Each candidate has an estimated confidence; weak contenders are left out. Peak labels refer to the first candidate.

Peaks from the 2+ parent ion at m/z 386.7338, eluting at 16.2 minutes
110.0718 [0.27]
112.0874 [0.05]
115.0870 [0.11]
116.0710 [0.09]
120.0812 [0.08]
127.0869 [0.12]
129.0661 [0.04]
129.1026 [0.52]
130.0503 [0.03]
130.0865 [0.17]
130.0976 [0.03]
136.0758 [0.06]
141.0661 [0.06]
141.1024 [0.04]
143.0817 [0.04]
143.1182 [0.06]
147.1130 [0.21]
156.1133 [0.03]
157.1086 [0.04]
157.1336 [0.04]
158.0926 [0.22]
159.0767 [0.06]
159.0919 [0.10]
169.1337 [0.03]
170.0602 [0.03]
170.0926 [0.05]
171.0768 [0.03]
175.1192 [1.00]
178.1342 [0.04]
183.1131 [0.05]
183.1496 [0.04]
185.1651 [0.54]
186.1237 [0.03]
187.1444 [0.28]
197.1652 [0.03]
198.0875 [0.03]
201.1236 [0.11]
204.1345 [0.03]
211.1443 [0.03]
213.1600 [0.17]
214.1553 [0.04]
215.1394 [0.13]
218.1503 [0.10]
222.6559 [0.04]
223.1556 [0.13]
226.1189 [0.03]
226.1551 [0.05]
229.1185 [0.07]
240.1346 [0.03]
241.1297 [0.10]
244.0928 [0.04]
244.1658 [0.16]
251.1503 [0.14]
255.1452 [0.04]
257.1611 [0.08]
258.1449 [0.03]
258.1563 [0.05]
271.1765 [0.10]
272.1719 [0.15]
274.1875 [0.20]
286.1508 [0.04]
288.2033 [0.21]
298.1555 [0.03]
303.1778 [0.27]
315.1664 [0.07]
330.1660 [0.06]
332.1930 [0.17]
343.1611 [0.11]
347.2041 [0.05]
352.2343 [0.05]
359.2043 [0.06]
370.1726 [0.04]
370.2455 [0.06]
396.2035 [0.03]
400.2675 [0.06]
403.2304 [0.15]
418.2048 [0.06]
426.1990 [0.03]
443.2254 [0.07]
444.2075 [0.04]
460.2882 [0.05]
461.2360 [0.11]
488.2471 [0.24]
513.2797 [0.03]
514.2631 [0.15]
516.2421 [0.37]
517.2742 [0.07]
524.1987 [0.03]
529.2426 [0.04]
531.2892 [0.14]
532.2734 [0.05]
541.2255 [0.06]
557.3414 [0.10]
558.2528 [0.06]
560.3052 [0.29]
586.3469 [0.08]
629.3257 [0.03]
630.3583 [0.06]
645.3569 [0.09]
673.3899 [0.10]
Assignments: y(1) at 147.1130 | y(2) at 218.1503 | y(3) at 332.1930 | y(4) at 461.2360 | y(5) at 560.3052 | y(6) at 673.3899 | b(2) at 213.1600 | y(1)-H2O at 129.1026 | y(1)-NH3 at 130.0865 | y(2)-NH3 at 201.1236 | y(3)-NH3 at 315.1664 | y(4)-H2O at 443.2254 | y(4)-NH3 at 444.2075 | a(2) at 185.1651 | VEN internal at 343.1611
Candidates:
- VLVENAK, 0.99
Chemical formula: C34H61N9O11; Mass error: +5.2 ppm; Intensity explained: 26%; Backbone bonds with an ion: 6 of 6; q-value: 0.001; Source protein: EF-hand domain-containing protein 1 (Efhc1, Q9D9T8); Residues: 300-306; Neutral mass: 771.453 Da

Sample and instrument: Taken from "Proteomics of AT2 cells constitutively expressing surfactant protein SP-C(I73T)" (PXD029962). The analysed material came from Mus musculus. Peptides were produced with trypsin as the protease. MS instrument: Q Exactive HF | fragmentation: HCD.